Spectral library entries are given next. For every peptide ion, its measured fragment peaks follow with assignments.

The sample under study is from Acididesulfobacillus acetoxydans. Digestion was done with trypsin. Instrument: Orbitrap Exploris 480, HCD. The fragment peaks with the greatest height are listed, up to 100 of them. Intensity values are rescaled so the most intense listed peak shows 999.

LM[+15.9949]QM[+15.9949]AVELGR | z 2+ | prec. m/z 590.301
101.072: 99 <imm Q>
110.072: 154
112.088: 69 <imm R-NH3>
129.067: 64
129.103: 320
130.303: 41
136.076: 253
147.114: 111
169.135: 160
173.130: 127
175.120: 233 <y1>
180.103: 976
180.121: 75
197.129: 235 <b2-CH4SO>
200.104: 52
201.125: 72
204.137: 72
212.104: 65
215.140: 53
226.120: 43
231.310: 42
232.142: 999 <y2>
232.169: 82
244.101: 144
249.160: 395
259.076: 50
261.128: 296 <b2>
276.103: 126
277.156: 77
291.166: 95
315.392: 43
325.190: 64 <b3-CH4SO>
345.227: 258 <y3>
389.186: 117 <b3>
392.213: 211
401.187: 55
417.224: 54
419.233: 75
425.739: 244
440.248: 55
444.224: 92
451.236: 226 <y8-H2O 2+>
460.243: 98 <y8 2+>
467.229: 61
469.761: 70
474.270: 454 <y4>
481.746: 59
484.242: 74
490.261: 69
501.758: 93 <y9-CH4SO 2+>
503.312: 68
516.242: 136
517.785: 94
524.271: 56
525.776: 62
526.299: 324
532.289: 166
533.752: 228 <y9 2+>
534.261: 74
549.785: 75
558.302: 366 <p-CH4SO 2+>
560.826: 108
568.313: 146
572.343: 56
573.341: 342 <y5>
581.308: 289
581.799: 390
644.376: 557 <y6>
696.375: 69
703.378: 94
719.378: 126
727.413: 272 <y7-CH4SO>
764.394: 60
768.441: 64
774.417: 79
791.410: 443 <y7>
833.447: 74
838.445: 139
850.412: 73
855.475: 679 <y8-CH4SO>
885.454: 78
902.451: 188 <y8-NH3>
903.452: 320
919.469: 826 <y8>
948.494: 678
962.469: 88
1002.507: 73 <y9-CH4SO>
Reliability: 0.99